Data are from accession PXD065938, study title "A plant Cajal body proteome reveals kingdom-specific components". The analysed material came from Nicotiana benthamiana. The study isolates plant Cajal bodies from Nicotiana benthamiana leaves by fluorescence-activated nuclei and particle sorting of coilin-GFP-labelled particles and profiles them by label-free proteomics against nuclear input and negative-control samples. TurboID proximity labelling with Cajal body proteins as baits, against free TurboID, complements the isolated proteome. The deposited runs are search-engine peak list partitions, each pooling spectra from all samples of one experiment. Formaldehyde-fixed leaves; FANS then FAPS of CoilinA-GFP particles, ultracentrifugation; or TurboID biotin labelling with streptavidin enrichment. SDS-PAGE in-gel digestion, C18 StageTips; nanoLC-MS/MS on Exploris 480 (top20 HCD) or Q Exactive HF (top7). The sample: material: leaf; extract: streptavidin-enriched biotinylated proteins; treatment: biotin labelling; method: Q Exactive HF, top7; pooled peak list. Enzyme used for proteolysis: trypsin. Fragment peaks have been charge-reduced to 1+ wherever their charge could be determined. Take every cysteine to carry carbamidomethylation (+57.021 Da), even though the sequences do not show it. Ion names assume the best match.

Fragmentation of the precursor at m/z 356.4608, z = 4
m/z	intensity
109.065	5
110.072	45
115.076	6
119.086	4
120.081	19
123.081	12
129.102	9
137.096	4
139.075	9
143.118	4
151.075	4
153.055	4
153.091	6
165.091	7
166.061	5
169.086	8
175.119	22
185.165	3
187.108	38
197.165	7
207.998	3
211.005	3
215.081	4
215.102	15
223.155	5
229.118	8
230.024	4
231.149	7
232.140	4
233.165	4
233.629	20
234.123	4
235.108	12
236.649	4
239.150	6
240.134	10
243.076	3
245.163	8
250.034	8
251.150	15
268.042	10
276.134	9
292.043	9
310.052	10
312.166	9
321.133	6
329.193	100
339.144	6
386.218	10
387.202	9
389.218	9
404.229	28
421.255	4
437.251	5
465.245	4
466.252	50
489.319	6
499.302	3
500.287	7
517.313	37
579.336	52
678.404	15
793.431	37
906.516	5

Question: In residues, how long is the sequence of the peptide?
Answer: 12 residues in total.

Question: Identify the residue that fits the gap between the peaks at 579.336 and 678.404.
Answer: Here the gap is 99.068, a match for valine (V) with its residue mass of 99.068.

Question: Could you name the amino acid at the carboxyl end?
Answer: R, arginine.

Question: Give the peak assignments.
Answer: {"175.119": "y1 +R", "232.140": "y2 +G", "329.193": "y3 +P", "466.252": "y4 +H", "233.629": "y4^2", "579.336": "y5 +L", "678.404": "y6 +V", "793.431": "y7 +D", "906.516": "y8 +I", "404.229": "b3 +KQF", "517.313": "b4 +I", "312.166": "y3-NH3", "239.150": "b2-H2O", "240.134": "b2-NH3", "120.081": "b2-H2O^2", "386.218": "b3-H2O", "387.202": "b3-NH3", "499.302": "b4-H2O", "500.287": "b4-NH3", "489.319": "a4", "187.108": "int. DV-CO", "215.102": "int. DV", "223.155": "int. LH-CO", "229.118": "int. ID", "251.150": "int. LH", "276.134": "int. QF", "389.218": "int. QFI", "465.245": "int. DVLH", "110.072": "immonium H"}

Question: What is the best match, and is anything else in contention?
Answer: KQFIIDVLHPGR
Certainty: 99%
Other candidates: nothing close

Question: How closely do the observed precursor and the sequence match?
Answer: m/z calculated: 356.4609. Resulting error: -0.2 ppm.

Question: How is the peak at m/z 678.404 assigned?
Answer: It is y6 at m/z 678.404: the last 6 residues (VLHPGR), charge 1+.